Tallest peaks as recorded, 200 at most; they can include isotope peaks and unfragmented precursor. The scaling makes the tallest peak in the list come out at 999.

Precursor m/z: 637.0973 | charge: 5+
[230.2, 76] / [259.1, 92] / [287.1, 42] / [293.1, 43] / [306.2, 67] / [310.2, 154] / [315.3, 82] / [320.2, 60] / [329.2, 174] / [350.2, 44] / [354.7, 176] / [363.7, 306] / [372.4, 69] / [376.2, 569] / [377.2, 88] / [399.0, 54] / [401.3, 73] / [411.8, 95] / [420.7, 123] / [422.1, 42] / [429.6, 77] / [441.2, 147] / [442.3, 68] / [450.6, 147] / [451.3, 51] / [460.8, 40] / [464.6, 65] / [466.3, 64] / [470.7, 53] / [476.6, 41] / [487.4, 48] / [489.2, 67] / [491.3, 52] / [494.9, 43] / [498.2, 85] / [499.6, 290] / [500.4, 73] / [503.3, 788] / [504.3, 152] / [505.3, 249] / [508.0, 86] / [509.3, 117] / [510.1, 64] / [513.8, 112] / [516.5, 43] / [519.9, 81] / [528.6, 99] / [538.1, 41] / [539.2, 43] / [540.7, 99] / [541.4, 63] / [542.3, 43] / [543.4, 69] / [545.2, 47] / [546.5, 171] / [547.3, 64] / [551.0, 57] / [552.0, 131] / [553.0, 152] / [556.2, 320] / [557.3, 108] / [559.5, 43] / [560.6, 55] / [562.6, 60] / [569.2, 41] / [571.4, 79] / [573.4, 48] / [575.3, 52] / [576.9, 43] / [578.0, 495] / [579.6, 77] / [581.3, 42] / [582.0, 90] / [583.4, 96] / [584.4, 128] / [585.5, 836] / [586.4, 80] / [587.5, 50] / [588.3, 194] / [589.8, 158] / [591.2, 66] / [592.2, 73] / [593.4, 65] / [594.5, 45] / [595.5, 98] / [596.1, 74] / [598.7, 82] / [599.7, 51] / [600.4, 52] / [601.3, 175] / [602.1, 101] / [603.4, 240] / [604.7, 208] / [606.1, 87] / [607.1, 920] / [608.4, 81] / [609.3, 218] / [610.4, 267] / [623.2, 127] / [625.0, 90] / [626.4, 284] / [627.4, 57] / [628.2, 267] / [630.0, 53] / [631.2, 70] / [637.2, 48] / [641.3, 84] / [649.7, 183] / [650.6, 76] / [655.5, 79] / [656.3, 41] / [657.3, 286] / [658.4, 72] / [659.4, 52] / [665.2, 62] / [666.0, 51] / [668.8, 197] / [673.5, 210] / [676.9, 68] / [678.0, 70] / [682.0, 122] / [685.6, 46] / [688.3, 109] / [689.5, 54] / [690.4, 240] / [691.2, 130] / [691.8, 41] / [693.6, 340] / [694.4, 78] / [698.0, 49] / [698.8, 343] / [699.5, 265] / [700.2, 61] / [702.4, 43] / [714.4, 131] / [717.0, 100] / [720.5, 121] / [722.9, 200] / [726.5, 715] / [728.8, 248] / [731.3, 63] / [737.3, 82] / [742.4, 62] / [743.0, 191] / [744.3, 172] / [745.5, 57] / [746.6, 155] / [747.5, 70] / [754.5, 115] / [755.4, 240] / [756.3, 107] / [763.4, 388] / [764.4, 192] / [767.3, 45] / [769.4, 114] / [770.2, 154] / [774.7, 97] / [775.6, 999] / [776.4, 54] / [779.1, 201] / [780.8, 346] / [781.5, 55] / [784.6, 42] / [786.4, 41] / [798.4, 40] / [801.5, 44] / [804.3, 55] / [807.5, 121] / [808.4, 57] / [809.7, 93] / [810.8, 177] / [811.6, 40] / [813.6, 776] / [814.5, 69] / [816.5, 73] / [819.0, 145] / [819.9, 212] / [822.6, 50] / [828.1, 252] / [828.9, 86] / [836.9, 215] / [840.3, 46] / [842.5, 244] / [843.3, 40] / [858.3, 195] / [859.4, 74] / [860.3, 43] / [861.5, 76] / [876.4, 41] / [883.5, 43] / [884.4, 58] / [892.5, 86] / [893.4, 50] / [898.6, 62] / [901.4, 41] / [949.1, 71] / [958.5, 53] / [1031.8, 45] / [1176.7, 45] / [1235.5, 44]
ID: [TMT6plex]-GPGDTSNFDDYEEEEIRVS[Phospho]INEK[TMT6plex], probability 0.99
Modified residues: a TMT 6/10/11-plex tag on the N-terminus, phosphorylation on S19 and a TMT 6/10/11-plex tag on K23
Monoisotopic mass: 3180.4542 Da
Precursor error: -1.3 ppm
Intensity explained: 32%
Backbone bonds with an ion: 15 of 22
Source protein: cAMP-dependent protein kinase catalytic subunit alpha (PRKACA, P17612)
Position in protein: 321-343
Species: Homo sapiens
Neutral mass: 3180.450 Da
Order not shown by the fragments: P2-G3, E15-I16, R17-N21
Assignments:
m/z 775.6: y16(3+)
m/z 585.5: y8-H3PO4(2+)
m/z 503.3: b8(2+)
m/z 813.6: y17(3+)
m/z 726.5: y15(3+)
m/z 376.2: y1
m/z 578.0: y7(2+)
m/z 763.4: y10(2+)
m/z 698.8: y9(2+)
m/z 556.2: b4
m/z 657.3: b5
m/z 828.1: y11(2+)
m/z 505.3: y2
m/z 858.3: b7
m/z 601.3: y3-H2O
m/z 744.3: b6
m/z 441.2: b3
m/z 714.4: y4-H2O or y10-H3PO4(2+)
m/z 557.3: b4 13C
m/z 259.1: a1
m/z 377.2: y1 13C
m/z 892.5: y12(2+)
m/z 859.4: b7 13C
m/z 658.4: b5 13C
m/z 745.5: b6 13C
m/z 1235.5: b10
m/z 801.5: y5-H3PO4
m/z 287.1: b1

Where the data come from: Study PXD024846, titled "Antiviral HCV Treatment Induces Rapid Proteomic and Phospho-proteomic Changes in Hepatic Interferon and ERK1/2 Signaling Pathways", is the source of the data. Biological source: Homo sapiens. Sample details: material: liver biopsy; clinical group: chronic hepatitis C virus infection; treatment: before and after direct-acting antiviral therapy mixed in TMT plex. Which instrument? Orbitrap Fusion. MS2 resolution: low (0.5 m/z tolerance).